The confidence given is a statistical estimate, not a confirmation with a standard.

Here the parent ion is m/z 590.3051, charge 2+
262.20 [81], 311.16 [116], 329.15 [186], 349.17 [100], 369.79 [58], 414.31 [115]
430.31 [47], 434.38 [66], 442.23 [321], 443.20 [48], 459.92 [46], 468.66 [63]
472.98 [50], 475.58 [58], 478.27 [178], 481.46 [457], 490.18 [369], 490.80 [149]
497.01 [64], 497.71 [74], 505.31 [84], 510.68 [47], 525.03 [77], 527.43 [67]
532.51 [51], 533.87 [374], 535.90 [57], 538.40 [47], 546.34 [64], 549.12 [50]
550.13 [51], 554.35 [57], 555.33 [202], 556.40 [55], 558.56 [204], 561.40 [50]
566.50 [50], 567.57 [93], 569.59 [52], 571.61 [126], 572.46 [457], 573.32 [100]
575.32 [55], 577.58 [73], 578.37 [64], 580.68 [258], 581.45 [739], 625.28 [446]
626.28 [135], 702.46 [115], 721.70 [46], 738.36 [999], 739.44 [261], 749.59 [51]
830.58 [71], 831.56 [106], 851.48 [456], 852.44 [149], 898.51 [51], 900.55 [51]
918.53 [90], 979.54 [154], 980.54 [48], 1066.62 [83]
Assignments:
ion	m/z
y(2)	262.20
y(3)	349.17
y(4)	478.27
y(5)	625.28
y(6)	738.36
y(6)++	369.79
y(7)	851.48
y(8)	979.54
y(8)++	490.18
y(9)	1066.62
y(9)++	533.87
b(3)	329.15
b(4)	442.23
b(5)	555.33
b(6)	702.46
b(7)	831.56
b(8)	918.53
b(3)-H2O	311.16
b(5)-NH3	538.40
b(8)-H2O	900.55
a(4)	414.31
a(5)	527.43
precursor-H2O++	581.45
b(4) isotope	443.20
b(5) isotope	556.40
y(5) isotope	626.28
y(6) isotope	739.44
y(7) isotope	852.44
y(8) isotope	980.54
Peptide: ISQIIM[+15.9949]ESSR
ID confidence: near certain
Monoisotopic mass: 1178.5965 Da
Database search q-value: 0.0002

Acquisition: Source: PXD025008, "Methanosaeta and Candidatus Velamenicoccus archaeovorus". Experimental condition: run type: fraction series; organism: Methanosaeta and Candidatus Velamenicoccus archaeovorus (enrichment culture); material: cells; medium: methanogenic medium with limonene as carbon source; extract: 10 000 S pellet (10kS cells); fraction: gel slice 01. Proteins were subjected to digestion with trypsin. Instrument used: LTQ Orbitrap Velos. Fragmentation used: CID. Fragment tolerance: 0.5 m/z.